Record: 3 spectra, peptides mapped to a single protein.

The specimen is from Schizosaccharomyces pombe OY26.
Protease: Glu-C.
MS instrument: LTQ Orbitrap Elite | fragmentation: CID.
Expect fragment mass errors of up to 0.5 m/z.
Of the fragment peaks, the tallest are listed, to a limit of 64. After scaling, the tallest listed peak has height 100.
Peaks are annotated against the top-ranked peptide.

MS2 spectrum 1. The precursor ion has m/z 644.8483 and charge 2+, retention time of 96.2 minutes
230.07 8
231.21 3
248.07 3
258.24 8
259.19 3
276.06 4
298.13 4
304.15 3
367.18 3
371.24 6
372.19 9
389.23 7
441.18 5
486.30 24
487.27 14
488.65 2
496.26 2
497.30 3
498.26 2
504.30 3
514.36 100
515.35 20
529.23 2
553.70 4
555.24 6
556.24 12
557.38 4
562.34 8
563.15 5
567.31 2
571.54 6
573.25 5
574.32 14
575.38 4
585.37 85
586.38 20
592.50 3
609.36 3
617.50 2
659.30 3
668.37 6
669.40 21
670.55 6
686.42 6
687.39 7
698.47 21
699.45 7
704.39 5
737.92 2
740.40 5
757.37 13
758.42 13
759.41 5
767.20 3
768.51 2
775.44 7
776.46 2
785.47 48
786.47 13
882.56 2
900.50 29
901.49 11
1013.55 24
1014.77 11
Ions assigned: 248.07 is a2 | 258.24 is b2-H2O | 276.06 is b2 | 304.15 is y2 | 371.24 is b3-H2O | 372.19 is b3-NH3 | 389.23 is b3 | 486.30 is b4-H2O | 496.26 is y4-H2O | 497.30 is y4-NH3 | 504.30 is b4 | 514.36 is y4 | 515.35 is y4 M+1 | 567.31 is y5-H2O | 573.25 is b5-H2O | 574.32 is b5-NH3 | 575.38 is b5-NH3 M+1 | 585.37 is y5 | 586.38 is y5 M+1 | 686.42 is b6-H2O | 687.39 is b6-NH3 | 698.47 is y6 | 699.45 is y6 M+1 | 704.39 is b6 | 757.37 is b7-H2O | 768.51 is y7-NH3 | 775.44 is b7 | 776.46 is b7 M+1 | 785.47 is y7 | 786.47 is y7 M+1 | 882.56 is y8-H2O | 900.50 is y8 | 901.49 is y8 M+1 | 1013.55 is y9
Assignment: QFLDSIAPLRE, probability 99%

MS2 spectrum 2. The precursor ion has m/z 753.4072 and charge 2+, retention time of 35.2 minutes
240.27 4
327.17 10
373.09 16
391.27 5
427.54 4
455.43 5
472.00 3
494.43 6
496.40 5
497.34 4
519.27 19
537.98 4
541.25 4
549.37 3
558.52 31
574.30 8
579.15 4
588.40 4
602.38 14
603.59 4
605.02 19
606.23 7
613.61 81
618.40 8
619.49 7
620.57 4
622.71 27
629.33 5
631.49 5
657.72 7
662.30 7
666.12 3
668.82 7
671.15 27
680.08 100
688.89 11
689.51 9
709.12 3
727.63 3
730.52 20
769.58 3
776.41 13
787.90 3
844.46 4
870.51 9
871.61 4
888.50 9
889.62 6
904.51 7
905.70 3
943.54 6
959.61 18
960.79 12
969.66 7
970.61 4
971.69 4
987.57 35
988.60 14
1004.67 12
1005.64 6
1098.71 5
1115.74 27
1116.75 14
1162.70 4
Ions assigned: 327.17 is b3 | 373.09 is y3-H2O | 391.27 is y3 | 455.43 is b4 | 519.27 is y4 | 558.52 is b10++ | 574.30 is a5 | 602.38 is b5 | 613.61 is b11-H2O++ | 618.40 is y5 | 680.08 is b12++ | 730.52 is b6 | 769.58 is b7-H2O | 776.41 is y7 | 870.51 is b8-H2O | 888.50 is b8 | 889.62 is b8 M+1 | 904.51 is y8 | 905.70 is y8 M+1 | 959.61 is a9 | 969.66 is b9-H2O | 987.57 is b9 | 988.60 is b9 M+1 | 1098.71 is b10-NH3 | 1115.74 is b10 | 1116.75 is b10 M+1
Assignment: AVRQFKGTVKQDE, probability 99%

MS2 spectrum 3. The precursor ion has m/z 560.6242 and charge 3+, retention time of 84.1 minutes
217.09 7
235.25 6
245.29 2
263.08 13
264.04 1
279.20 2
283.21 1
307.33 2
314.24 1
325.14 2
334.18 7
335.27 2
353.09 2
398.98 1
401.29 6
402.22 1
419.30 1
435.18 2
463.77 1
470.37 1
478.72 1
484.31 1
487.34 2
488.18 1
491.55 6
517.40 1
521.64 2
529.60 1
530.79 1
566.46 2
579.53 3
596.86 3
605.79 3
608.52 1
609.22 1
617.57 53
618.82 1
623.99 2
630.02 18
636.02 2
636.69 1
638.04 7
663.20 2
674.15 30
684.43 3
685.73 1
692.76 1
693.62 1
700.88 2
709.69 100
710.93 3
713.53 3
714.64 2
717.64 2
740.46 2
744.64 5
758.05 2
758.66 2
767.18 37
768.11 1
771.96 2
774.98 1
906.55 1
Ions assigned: 235.25 is a2 | 263.08 is b2 | 334.18 is b3 | 617.57 is y10++ | 674.15 is y11++ | 709.69 is y12++ | 713.53 is y6 | 714.64 is y6 M+1 | 767.18 is y13++ or b13++
Assignment: FDALC[+57.0215]GFRPVKQIE, probability 99%

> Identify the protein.
Mannose-6-phosphate isomerase (pmi40, O43014).

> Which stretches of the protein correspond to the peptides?
FDALCGFRPVKQIE (134-147), QFLDSIAPLRE (148-158), AVRQFKGTVKQDE (164-176).

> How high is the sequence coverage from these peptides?
Sequence coverage is 9% (38 of 412 residues).